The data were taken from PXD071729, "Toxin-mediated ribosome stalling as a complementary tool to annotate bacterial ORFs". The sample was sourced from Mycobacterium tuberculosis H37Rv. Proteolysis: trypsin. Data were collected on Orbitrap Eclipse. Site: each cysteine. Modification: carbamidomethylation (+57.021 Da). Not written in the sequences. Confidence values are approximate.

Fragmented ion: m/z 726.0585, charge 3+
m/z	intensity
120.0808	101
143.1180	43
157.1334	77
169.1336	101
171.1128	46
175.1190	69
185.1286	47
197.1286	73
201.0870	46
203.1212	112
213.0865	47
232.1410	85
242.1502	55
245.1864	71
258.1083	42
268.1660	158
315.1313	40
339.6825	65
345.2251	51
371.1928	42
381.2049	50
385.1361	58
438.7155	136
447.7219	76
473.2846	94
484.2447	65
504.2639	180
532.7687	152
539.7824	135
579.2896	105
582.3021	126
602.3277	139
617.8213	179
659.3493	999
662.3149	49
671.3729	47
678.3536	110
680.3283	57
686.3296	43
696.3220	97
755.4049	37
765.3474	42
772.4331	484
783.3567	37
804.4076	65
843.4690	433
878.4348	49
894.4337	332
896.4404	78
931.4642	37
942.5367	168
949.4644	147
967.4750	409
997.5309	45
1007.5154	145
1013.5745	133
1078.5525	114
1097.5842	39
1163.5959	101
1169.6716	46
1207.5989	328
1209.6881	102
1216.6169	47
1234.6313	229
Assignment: DGPDPTLSLAPVAVALGEQLGR 0.99
Mods: none; Molecular formula: C95H158N26O32; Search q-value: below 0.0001
Fragment matches: 143.1180 (internal VA-CO) | 157.1334 (internal LA-CO) | 169.1336 (internal PV-CO) | 171.1128 (internal VA) | 175.1190 (y1) | 185.1286 (internal LA) | 197.1286 (internal PV) | 213.0865 (internal PD) | 232.1410 (y2) | 242.1502 (internal QL) | 258.1083 (internal EQ) | 268.1660 (internal APV) | 315.1313 (internal GEQ) | 345.2251 (y3) | 371.1928 (internal EQL) | 385.1361 (b4) | 473.2846 (y4) | 602.3277 (y5) | 659.3493 (y6) | 696.3220 (b7) | 755.4049 (y7-NH3) | 765.3474 (b8-H2O) | 772.4331 (y7) | 783.3567 (b8) | 843.4690 (y8) | 878.4348 (b9-H2O) | 896.4404 (b9) | 942.5367 (y9) | 949.4644 (b10-H2O) | 967.4750 (b10) | 1013.5745 (y10) | 1163.5959 (b12) | 1209.6881 (y12) | 1216.6169 (b13-H2O) | 1234.6313 (b13)
Probably mixed in: HGADVVVTDLAELL [z=2] - 245.1864 (y2) | 579.2896 (b6) | 678.3536 (b7) | 894.4337 (b9) | 1007.5154 (b10) | 1078.5525 (b11) | 1207.5989 (b12)